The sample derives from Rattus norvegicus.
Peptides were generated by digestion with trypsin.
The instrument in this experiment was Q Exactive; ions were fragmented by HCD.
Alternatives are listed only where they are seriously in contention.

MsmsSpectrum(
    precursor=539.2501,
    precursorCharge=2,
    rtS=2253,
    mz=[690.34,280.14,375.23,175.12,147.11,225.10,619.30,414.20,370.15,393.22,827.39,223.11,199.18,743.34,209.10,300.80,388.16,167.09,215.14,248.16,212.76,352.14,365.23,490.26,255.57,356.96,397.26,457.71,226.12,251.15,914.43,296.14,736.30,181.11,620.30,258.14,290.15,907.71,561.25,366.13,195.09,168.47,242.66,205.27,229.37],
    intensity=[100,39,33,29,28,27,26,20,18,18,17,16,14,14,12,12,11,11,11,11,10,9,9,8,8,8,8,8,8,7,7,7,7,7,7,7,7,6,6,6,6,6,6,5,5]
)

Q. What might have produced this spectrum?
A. YSHAEDSIR (confidence 99%)

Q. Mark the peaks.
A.
y6: 690.34
y3: 375.23
y1: 175.12
int(SH): 225.10
y5: 619.30
y7(2+): 414.20
b3-H2O: 370.15
y7: 827.39
a2: 223.11
int(HA): 209.10
b3: 388.16
b6(2+): 352.14
y4: 490.26
y8: 914.43
int(SHA): 296.14